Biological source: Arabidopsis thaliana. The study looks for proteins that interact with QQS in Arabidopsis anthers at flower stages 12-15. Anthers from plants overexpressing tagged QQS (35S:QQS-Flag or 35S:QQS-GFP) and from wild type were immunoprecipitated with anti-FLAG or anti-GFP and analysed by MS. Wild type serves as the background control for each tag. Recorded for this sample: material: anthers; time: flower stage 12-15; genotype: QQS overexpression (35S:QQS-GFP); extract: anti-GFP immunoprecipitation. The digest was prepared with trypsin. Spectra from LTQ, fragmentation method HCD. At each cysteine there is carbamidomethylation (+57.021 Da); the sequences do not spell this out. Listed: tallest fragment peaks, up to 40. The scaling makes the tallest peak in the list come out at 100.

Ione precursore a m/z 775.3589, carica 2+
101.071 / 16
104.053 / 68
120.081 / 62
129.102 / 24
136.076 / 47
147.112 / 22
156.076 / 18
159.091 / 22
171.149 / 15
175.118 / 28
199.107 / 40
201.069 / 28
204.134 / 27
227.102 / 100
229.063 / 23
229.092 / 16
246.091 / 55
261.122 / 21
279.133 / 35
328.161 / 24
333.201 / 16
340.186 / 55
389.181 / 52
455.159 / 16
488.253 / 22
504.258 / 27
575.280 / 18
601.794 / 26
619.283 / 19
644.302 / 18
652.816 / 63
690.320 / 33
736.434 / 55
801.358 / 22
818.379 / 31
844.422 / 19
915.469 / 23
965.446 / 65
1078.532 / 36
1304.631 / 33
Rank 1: MNPELFQADNWGK 0.99
Modified residues: none
Calculated monoisotopic mass: 1548.7031 Da
Mass error: +0.1 ppm
Matched intensity: 65%
Backbone bonds with an ion: 9 of 12
Neutral mass: 1548.703 Da
Order not shown by the fragments: M1-N2, P3-E4, N10-W11
Explained peaks: imm. Q at 101.071; imm. M at 104.053; imm. F at 120.081; y1-H2O at 129.102; y1 at 147.112; imm. W at 159.091; internal PE-CO at 199.107; y2 at 204.134; internal PE at 227.102; b2-NH3 at 229.063; b2 at 246.091; internal PEL at 340.186; b4-NH3 at 455.159; y4 at 504.258; y5 at 619.283; y11-NH3^2+ at 644.302; y11^2+ at 652.816; y6 at 690.320; y7-NH3 at 801.358; y7 at 818.379; y8 at 965.446; y9 at 1078.532; y11 at 1304.631